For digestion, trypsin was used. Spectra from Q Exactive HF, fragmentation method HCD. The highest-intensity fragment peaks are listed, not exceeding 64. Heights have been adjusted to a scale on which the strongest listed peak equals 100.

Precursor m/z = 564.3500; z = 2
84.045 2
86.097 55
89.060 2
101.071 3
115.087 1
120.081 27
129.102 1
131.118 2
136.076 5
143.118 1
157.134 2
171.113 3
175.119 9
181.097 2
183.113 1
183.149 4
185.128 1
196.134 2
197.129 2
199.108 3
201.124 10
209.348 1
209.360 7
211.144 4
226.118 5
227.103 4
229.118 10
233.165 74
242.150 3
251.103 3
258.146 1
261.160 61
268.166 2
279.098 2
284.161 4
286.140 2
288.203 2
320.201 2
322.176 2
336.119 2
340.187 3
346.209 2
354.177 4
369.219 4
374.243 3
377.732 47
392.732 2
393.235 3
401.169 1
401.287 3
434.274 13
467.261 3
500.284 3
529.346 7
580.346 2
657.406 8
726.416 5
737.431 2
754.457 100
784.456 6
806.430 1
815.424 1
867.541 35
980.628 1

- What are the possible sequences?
    FILPQQIIR (0.99)

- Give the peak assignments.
  84.045: immonium Q-NH3
86.097: immonium L/I
101.071: immonium Q
120.081: immonium F
175.119: y1+
183.149: internal LP-CO
211.144: internal LP
226.118: internal PQ
233.165: a2+
242.150: internal QI
261.160: b2+
288.203: y2+
354.177: internal PQQ
369.219: y6-NH3++
374.243: b3+
377.732: y6++
401.287: y3+
434.274: y7++
467.261: internal LPQQ
529.346: y4+
580.346: internal PQQII
657.406: y5+
737.431: y6-NH3+
754.457: y6+
867.541: y7+
980.628: y8+